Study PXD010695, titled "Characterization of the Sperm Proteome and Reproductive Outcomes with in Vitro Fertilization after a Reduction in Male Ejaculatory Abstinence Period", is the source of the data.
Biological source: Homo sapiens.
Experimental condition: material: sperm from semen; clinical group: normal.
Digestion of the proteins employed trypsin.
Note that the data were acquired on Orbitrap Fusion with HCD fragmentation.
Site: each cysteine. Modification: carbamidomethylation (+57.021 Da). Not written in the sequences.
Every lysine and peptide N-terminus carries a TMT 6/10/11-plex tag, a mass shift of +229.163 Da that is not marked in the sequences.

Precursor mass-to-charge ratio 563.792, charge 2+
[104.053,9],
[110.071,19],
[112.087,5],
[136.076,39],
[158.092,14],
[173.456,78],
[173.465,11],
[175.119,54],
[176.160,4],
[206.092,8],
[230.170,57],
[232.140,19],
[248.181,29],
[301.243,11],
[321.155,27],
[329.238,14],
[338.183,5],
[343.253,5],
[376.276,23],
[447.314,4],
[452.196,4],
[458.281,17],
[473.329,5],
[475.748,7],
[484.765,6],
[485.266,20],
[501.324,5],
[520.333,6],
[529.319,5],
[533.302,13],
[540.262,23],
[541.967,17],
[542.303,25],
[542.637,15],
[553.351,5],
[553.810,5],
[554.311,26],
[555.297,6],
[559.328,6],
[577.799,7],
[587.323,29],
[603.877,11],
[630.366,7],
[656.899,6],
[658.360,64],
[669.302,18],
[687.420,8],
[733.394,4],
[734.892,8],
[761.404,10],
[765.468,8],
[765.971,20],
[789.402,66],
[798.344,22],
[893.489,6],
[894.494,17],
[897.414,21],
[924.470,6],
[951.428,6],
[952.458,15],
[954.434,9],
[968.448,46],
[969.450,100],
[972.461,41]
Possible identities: {"VEEAMYR": 0.99}
PTMs: only the fixed ones
Calculated monoisotopic mass: 1125.5691 Da
Intensity explained: 43%
Bonds covered: 6 of 6
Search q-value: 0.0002
From protein: Queuine tRNA-ribosyltransferase catalytic subunit 1 (QTRT1, Q9BXR0)
Protein positions: 171-177
Taxon: Homo sapiens
Neutral mass: 1125.569 Da
Stretches of unproven order: none
Annotated peaks: 175.12: y1+ +R, 338.18: y2+ +Y, 540.26: y4+ +AM, 669.30: y5+ +E, 798.34: y6+ +E, 329.24: b1+ +V, 458.28: b2+ +E, 587.32: b3+ +E, 658.36: b4+ +A, 789.40: b5+ +M, 952.46: b6+ +Y, 158.09: y1-NH3+, 321.16: y2-NH3+, 452.20: y3-NH3+, 301.24: a1+, 559.33: a3+, 630.37: a4+, 761.40: a5+, 924.47: a6+, 104.05: Imm-M, 112.09: Imm-R-NH3, 136.08: Imm-Y, 230.17: tag ion